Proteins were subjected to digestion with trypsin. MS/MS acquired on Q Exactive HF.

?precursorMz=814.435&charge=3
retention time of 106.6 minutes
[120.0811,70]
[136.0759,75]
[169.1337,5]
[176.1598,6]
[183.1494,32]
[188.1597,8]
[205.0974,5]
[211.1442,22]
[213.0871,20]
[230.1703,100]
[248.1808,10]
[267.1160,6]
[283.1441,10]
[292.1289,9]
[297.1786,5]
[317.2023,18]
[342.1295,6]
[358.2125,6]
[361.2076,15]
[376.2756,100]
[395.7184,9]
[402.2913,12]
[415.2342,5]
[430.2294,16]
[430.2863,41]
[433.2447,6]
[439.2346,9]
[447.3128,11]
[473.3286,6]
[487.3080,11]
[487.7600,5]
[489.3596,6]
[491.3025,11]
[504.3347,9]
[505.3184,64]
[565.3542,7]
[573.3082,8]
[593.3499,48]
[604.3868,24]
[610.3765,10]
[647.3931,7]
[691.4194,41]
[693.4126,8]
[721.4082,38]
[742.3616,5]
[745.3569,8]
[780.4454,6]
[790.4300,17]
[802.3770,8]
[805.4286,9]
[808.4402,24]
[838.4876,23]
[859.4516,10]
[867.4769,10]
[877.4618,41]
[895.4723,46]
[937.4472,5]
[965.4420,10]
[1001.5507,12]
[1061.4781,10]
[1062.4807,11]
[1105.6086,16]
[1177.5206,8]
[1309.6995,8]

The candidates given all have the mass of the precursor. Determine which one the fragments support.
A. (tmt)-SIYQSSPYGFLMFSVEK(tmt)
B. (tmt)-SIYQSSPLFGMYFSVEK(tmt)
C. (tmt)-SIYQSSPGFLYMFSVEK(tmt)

B.

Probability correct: 0.99
Assignments: {"intact tag": 230.1703, "y1": 376.2756, "immonium Y": 136.0759, "immonium F": 120.0811, "y2": 505.3184, "b3": 593.3499, "b6": 895.4723, "y4": 691.4194, "b2": 430.2863, "b6-H2O": 877.4618, "b4": 721.4082, "PL-CO internal": 183.1494, "y3": 604.3868, "b5": 808.4402, "y5": 838.4876, "PL internal": 211.1442, "b1": 317.2023, "b5-H2O": 790.4300, "b8": 1105.6086, "y6": 1001.5507, "a2": 402.2913, "y2-H2O": 487.3080, "a6": 867.4769, "YQ internal": 292.1289, "a4": 693.4126, "b10": 1309.6995, "a3": 565.3542, "PLF internal": 358.2125, "a5": 780.4454, "PLFG internal": 415.2342, "FG internal": 205.0974}